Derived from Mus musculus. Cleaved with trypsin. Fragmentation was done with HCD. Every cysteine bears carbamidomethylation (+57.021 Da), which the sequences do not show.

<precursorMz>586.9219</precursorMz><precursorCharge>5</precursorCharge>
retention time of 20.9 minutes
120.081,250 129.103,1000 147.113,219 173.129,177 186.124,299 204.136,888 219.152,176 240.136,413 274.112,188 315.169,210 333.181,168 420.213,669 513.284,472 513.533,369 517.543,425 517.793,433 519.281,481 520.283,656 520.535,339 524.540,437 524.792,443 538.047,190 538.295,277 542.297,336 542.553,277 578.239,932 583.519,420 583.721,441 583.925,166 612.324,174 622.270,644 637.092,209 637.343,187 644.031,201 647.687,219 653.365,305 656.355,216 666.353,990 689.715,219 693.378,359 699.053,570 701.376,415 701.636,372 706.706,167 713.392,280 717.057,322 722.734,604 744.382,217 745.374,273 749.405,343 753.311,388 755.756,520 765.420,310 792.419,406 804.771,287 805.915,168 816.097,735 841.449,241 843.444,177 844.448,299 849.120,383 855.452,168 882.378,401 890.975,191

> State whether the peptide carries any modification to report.
No modification to report.

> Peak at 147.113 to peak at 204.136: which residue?
The match is glycine (G): gap 57.023, residue mass 57.021.

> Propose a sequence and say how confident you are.
KGTVVAEKDRPHEGTRPVHAVFVSEGK
Reliability: 99%

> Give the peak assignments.
147.113 -> y1, 204.136 -> y2, 333.181 -> y3, 420.213 -> y4, 519.281 -> y5, 666.353 -> y6, 765.420 -> y7, 538.295 -> y15(3+), 706.706 -> y19(3+), 749.405 -> y20(3+), 792.419 -> y21(3+), 816.097 -> y22(3+), 849.120 -> y23(3+), 186.124 -> b2, 653.365 -> b18(3+), 699.053 -> b19(3+), 722.734 -> b20(3+), 755.756 -> b21(3+), 804.771 -> b22(3+), 129.103 -> y1-H2O, 315.169 -> y3-H2O, 744.382 -> b14-NH3(2+), 583.519 -> prec-NH3(5+), 120.081 -> F immonium, 583.721 -> prec-NH3(5+)+i, 583.925 -> prec-NH3(5+)+2i

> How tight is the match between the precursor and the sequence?
Theoretical m/z 586.9177; mass error +7.1 ppm.